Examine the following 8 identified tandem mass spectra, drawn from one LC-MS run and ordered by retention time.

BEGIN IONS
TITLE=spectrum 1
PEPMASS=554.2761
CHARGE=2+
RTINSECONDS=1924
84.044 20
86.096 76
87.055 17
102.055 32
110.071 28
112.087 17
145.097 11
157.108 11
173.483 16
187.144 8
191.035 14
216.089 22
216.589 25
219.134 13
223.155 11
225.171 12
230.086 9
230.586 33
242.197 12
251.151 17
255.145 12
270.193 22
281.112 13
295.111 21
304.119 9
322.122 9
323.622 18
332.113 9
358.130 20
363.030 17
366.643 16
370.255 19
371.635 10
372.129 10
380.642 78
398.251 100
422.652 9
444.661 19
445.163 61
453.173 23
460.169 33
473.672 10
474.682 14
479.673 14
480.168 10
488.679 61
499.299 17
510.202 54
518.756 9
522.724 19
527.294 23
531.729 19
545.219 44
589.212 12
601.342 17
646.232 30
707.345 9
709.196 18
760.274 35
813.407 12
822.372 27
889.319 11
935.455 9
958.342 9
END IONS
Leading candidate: ATIDVEHSHV
Confidence in the match: probable
Formula: C47H74N14O17
Theoretical neutral mass: 1106.5356 Da
Precursor error: +1.8 ppm
Share of listed intensity explained: 17%
Backbone bonds with an ion: 5 of 9
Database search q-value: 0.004
From protein: Ras-related GTP-binding protein A (RRAGA, Q7L523)
Protein's organism: Homo sapiens
Precursor neutral mass: 1106.538 Da
Fragment ions: 255.15: y2; 707.35: y6; 822.37: y7; 935.46: y8; 518.76: y9++; 145.10: a2; 84.04: imm(E-H2O); 86.10: imm(L/I); 102.06: imm(E); 110.07: imm(H)

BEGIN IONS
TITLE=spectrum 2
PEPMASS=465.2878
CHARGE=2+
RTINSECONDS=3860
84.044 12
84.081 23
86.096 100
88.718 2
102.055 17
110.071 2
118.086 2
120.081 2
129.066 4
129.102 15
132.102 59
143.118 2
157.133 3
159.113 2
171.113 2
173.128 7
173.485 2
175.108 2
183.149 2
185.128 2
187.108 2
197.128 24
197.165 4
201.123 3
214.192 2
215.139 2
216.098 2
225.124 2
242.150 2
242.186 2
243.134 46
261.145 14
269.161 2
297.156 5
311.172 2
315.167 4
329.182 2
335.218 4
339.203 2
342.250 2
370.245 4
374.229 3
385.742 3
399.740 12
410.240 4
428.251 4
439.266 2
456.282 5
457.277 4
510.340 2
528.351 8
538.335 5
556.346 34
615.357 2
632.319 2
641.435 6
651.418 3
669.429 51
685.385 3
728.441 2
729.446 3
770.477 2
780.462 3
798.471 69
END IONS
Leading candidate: KLGASVIEI
Confidence in the match: probable
Formula: C42H76N10O13
Theoretical neutral mass: 928.5593 Da
Precursor error: +1.8 ppm
Share of listed intensity explained: 82%
Backbone bonds with an ion: 6 of 8
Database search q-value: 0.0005
From protein: DNA polymerase eta (POLH, Q9Y253)
Protein's organism: Homo sapiens
Precursor neutral mass: 928.561 Da
Fragment ions: 132.10: y1; 261.15: y2; 374.23: y3; 242.19: b2; 370.25: b4; 457.28: b5; 556.35: b6; 669.43: b7; 335.22: b7++; 798.47: b8; 399.74: b8++; 243.13: y2-H2O; 439.27: b5-H2O; 538.34: b6-H2O; 651.42: b7-H2O; 780.46: b8-H2O; 214.19: a2; 342.25: a4; 528.35: a6; 641.44: a7; 770.48: a8; 456.28: p-H2O++; 129.07: int. GA; 143.12: int. LG-CO; 159.11: int. SV-CO; 171.11: int. LG; 187.11: int. SV; 216.10: int. GAS; 242.15: int. LGA; 315.17: int. GASV; 329.18: int. LGAS; 84.04: imm(E-H2O); 84.08: imm(K-NH3); 86.10: imm(L/I); 102.06: imm(E)

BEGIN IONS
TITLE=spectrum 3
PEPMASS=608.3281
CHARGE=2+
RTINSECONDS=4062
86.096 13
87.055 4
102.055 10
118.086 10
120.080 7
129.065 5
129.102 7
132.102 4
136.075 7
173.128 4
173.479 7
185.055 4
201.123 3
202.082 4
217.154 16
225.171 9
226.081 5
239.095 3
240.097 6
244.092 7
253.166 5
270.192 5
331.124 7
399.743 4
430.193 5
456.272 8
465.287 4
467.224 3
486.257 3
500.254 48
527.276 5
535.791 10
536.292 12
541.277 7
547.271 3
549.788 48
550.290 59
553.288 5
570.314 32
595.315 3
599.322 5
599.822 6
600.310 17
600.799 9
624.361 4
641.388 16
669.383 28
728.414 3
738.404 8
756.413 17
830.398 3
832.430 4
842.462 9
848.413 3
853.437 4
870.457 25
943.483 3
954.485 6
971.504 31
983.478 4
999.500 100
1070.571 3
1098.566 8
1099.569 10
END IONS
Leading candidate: RLWNVSNEVV
Confidence in the match: confident
Formula: C54H86N16O16
Theoretical neutral mass: 1214.6408 Da
Precursor error: +0.7 ppm
Share of listed intensity explained: 78%
Backbone bonds with an ion: 8 of 9
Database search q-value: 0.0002
From protein: GATOR2 complex protein WDR24 (WDR24, Q96S15)
Protein's organism: Homo sapiens
Precursor neutral mass: 1214.642 Da
Fragment ions: 118.09: y1; 217.15: y2; 547.27: y5; 270.19: b2; 456.27: b3; 570.31: b4; 669.38: b5; 756.41: b6; 870.46: b7; 999.50: b8; 500.25: b8++; 1098.57: b9; 549.79: b9++; 253.17: b2-NH3; 553.29: b4-NH3; 738.40: b6-H2O; 853.44: b7-NH3; 541.28: b9-NH3++; 641.39: a5; 728.41: a6; 842.46: a7; 971.50: a8; 1070.57: a9; 599.32: p-H2O++; 202.08: int. SN; 226.08: int. NE-H2O; 244.09: int. NE; 331.12: int. SNE; 430.19: int. VSNE; 86.10: imm(L/I); 87.06: imm(N); 102.06: imm(E); 550.29: b9++ isotope; 599.82: p-H2O++ isotope; 1099.57: b9 isotope

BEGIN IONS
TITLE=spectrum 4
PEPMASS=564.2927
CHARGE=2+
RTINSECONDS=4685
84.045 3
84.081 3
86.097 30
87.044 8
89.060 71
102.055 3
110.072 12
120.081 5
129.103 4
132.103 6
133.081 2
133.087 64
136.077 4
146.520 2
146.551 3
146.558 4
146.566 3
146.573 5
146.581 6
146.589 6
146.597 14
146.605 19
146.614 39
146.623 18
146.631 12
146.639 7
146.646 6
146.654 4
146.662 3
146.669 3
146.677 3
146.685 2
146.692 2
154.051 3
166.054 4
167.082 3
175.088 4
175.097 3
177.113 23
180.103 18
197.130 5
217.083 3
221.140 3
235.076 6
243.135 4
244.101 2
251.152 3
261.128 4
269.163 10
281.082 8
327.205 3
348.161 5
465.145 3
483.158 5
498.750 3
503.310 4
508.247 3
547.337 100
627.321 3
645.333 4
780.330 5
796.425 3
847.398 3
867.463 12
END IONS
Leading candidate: LM[Oxidation]ADLEGLHL
Confidence in the match: probable
Also possible: IM[Oxidation]EILNEHL [unlikely]
More than one peptide fits the precursor and some of the fragments.
Formula: C49H82N12O16S
Theoretical neutral mass: 1126.5692 Da
Precursor error: +1.4 ppm
Share of listed intensity explained: 14%
Backbone bonds with an ion: 4 of 9
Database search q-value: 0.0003
From protein: AP-3 complex subunit beta-1 (AP3B1, O00203)
Protein's organism: Homo sapiens
Precursor neutral mass: 1126.571 Da
Fragment ions, assuming the first: 132.10: y1; 269.16: y2; 796.43: y7; 867.46: y8; 261.13: b2; 498.75: b9++; 251.15: y2-H2O; 197.13: b2-CH4SO; 84.05: imm(E-H2O); 86.10: imm(L/I); 102.06: imm(E); 110.07: imm(H)

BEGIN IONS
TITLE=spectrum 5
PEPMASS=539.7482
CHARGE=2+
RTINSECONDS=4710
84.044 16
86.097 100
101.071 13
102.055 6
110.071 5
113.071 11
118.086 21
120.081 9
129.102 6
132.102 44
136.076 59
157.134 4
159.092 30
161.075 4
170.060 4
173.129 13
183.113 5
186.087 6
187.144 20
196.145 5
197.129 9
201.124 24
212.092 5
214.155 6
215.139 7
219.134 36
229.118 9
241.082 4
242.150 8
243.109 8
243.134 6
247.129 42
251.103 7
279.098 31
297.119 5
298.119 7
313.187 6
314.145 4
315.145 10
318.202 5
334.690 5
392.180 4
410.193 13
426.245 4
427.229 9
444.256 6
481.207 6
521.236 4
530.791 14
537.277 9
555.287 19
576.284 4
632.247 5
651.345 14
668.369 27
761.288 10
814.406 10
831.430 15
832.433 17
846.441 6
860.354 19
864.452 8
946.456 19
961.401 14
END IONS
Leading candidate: GMWQEEVTV
Confidence in the match: confident
Formula: C47H71N11O16S
Theoretical neutral mass: 1077.4801 Da
Precursor error: +1.6 ppm
Share of listed intensity explained: 24%
Backbone bonds with an ion: 5 of 8
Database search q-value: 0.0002
From protein: Synaptic vesicle membrane protein VAT-1 homolog (VAT1, Q99536)
Protein's organism: Homo sapiens
Precursor neutral mass: 1077.482 Da
Fragment ions: 118.09: y1; 219.13: y2; 318.20: y3; 576.28: y5; 632.25: b5; 761.29: b6; 860.35: b7; 961.40: b8; 201.12: y2-H2O; 161.08: a2; 84.04: imm(E-H2O); 101.07: imm(Q); 102.06: imm(E); 159.09: imm(W)
Looks chimeric with: QLANQIYDL (2+), giving 132.10: y1; 242.15: b2; 247.13: y2; 313.19: b3; 410.19: y3; 427.23: b4; 555.29: b5; 668.37: b6; 831.43: b7; 946.46: b8

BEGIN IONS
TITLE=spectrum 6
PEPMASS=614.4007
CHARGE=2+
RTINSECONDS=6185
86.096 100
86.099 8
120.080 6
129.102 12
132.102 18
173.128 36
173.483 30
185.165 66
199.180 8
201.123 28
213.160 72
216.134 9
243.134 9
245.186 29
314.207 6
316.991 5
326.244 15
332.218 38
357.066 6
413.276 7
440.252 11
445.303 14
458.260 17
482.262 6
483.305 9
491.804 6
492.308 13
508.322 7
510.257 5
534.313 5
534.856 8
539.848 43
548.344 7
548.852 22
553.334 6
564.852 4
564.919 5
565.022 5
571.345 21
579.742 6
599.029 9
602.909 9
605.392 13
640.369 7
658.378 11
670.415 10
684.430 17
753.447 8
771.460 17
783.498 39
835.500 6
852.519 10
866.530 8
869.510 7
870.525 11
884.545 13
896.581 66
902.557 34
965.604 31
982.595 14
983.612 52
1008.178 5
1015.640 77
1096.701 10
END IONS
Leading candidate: VLISKELISLL
Confidence in the match: confident
Formula: C58H106N12O16
Theoretical neutral mass: 1226.7850 Da
Precursor error: +1.5 ppm
Share of listed intensity explained: 74%
Backbone bonds with an ion: 8 of 10
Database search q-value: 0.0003
From protein: Sperm-associated antigen 5 (SPAG5, Q96R06)
Protein's organism: Homo sapiens
Precursor neutral mass: 1226.787 Da
Fragment ions: 132.10: y1; 245.19: y2; 332.22: y3; 445.30: y4; 902.56: y8; 1015.64: y9; 508.32: y9++; 213.16: b2; 326.24: b3; 413.28: b4; 670.42: b6; 783.50: b7; 896.58: b8; 983.61: b9; 492.31: b9++; 1096.70: b10; 548.85: b10++; 314.21: y3-H2O; 884.55: y8-H2O; 965.60: b9-H2O; 483.31: b9-H2O++; 539.85: b10-H2O++; 185.17: a2; 605.39: p-H2O++; 173.13: int. IS-CO; 201.12: int. IS; 216.13: int. SK; 243.13: int. EL; 458.26: int. ISKE; 86.10: imm(L/I)

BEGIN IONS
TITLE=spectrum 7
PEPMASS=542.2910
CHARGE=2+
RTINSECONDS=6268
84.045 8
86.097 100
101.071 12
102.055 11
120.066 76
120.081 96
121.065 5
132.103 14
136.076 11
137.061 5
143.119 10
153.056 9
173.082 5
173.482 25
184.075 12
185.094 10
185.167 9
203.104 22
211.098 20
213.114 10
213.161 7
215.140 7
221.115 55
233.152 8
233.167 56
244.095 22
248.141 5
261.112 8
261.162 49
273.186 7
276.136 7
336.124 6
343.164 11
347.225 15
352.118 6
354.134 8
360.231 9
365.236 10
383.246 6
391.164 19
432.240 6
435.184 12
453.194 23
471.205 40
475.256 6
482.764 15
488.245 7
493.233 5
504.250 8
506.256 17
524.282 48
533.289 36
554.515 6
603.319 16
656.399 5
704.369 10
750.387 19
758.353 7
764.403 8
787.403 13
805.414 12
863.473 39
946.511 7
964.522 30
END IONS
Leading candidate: FLVDQFLTT
Confidence in the match: confident
Formula: C52H78N10O15
Theoretical neutral mass: 1082.5648 Da
Precursor error: +2.4 ppm
Share of listed intensity explained: 64%
Backbone bonds with an ion: 7 of 8
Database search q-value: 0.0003
From protein: Nucleosome-remodeling factor subunit BPTF (BPTF, Q12830)
Protein's organism: Homo sapiens
Precursor neutral mass: 1082.567 Da
Fragment ions: 120.07: y1; 221.12: y2; 261.16: b2; 360.23: b3; 475.26: b4; 603.32: b5; 750.39: b6; 863.47: b7; 964.52: b8; 102.06: y1-H2O; 203.10: y2-H2O; 805.41: y7-H2O; 946.51: b8-H2O; 233.17: a2; 533.29: p-H2O++; 185.17: int. LV-CO; 213.16: int. LV; 215.14: int. LT; 244.10: int. DQ; 248.14: int. QF-CO; 276.14: int. QF; 343.16: int. VDQ; 391.16: int. DQF; 504.25: int. DQFL; 84.05: imm(Q-NH3); 86.10: imm(L/I); 101.07: imm(Q); 120.08: imm(F)

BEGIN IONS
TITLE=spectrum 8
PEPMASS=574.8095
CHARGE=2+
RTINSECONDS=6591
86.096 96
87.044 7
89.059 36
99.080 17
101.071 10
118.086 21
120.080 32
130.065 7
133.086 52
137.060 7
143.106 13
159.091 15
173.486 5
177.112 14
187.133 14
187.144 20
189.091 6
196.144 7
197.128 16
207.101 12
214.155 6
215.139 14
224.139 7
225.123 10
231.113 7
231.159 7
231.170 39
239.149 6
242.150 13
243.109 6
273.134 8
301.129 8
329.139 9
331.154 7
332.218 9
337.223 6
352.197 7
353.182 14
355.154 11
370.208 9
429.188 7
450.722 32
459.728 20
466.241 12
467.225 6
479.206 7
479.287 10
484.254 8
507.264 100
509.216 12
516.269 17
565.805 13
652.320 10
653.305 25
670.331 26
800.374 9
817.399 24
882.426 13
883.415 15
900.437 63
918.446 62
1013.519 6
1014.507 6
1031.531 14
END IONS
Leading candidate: QLQNWFTIV
Confidence in the match: confident
Formula: C55H81N13O14
Theoretical neutral mass: 1147.6026 Da
Precursor error: +1.6 ppm
Share of listed intensity explained: 59%
Backbone bonds with an ion: 7 of 8
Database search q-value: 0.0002
From protein: Signal transducer and activator of transcription 1-alpha/beta (STAT1, P42224)
Protein's organism: Homo sapiens
Precursor neutral mass: 1147.604 Da
Fragment ions: 118.09: y1; 231.17: y2; 332.22: y3; 479.29: y4; 242.15: b2; 370.21: b3; 484.25: b4; 670.33: b5; 817.40: b6; 918.45: b7; 1031.53: b8; 224.14: b2-H2O; 225.12: b2-NH3; 352.20: b3-H2O; 353.18: b3-NH3; 466.24: b4-H2O; 467.23: b4-NH3; 652.32: b5-H2O; 653.31: b5-NH3; 800.37: b6-NH3; 900.44: b7-H2O; 1013.52: b8-H2O; 1014.51: b8-NH3; 101.07: a1; 214.16: a2; 565.81: p-H2O++; 187.14: int. TI-CO; 197.13: int. TI-H2O; 215.14: int. TI; 243.11: int. QN; 273.13: int. NW-CO; 301.13: int. NW; 429.19: int. QNW; 86.10: imm(L/I); 120.08: imm(F); 159.09: imm(W)

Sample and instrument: This one is from Homo sapiens. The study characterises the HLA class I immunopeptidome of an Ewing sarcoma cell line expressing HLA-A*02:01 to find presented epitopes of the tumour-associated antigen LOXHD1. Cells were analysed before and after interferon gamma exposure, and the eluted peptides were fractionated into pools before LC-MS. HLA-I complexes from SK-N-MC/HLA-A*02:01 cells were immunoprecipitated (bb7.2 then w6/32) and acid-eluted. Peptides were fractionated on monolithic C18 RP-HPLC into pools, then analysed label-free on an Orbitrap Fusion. Conditions of this sample: run type: fraction series; strain: SK-N-MC expressing HLA-A*02:01; material: cells; health: Ewing sarcoma; treatment: interferon gamma; dose: 100 IU/mL; time: 24 h; extract: HLA class I peptides (bb7.2 immunoprecipitation); fraction: 2. No protease was used to prepare these peptides. The spectra come from Orbitrap Fusion, and fragmentation was by HCD.